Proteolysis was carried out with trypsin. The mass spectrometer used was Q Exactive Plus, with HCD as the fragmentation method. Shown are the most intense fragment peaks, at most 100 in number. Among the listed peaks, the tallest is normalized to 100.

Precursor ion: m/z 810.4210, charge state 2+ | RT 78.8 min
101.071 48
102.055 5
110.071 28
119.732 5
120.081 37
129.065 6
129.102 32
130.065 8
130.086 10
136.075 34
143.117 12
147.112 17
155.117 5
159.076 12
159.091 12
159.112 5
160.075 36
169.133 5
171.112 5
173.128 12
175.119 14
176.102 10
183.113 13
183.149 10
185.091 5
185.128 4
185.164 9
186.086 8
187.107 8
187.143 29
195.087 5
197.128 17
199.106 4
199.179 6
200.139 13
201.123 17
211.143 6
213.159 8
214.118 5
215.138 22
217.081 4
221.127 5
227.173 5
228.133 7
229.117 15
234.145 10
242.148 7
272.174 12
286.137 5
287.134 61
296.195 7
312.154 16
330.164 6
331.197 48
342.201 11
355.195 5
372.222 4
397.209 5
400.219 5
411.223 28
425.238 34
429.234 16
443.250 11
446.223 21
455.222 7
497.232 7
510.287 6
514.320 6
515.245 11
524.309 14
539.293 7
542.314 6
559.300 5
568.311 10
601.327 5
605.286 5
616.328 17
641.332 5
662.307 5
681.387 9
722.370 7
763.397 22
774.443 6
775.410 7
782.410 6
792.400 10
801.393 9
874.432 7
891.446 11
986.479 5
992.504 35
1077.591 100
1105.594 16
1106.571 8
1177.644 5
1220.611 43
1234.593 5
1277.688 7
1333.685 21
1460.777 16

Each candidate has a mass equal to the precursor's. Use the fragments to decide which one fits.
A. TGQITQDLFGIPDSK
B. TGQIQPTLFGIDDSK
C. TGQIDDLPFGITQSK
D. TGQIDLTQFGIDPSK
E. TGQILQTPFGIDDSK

Answer: D (TGQIDLTQFGIDPSK). Number of matched b and y ions: 11 for A, 7 for B, 9 for C, 15 for D and 7 for E.

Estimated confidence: 0.99
Assignments: 101.071 is imm(Q); 120.081 is imm(F); 129.102 is y1-H2O; 130.086 is y1-NH3; 147.112 is y1; 159.076 is b2; 234.145 is y2; 286.137 is internal-GID; 287.134 is b3; 312.154 is internal-DLT-H2O; 330.164 is internal-DLT; 331.197 is y3; 342.201 is internal-IDL; 372.222 is a4; 400.219 is b4; 443.250 is internal-IDLT; 446.223 is y4; 497.232 is b5-H2O; 515.245 is b5; 616.328 is y6; 722.370 is y13-H2O^2; 763.397 is y7; 874.432 is y8-NH3; 891.446 is y8; 992.504 is y9; 1105.594 is y10; 1220.611 is y11; 1333.685 is y12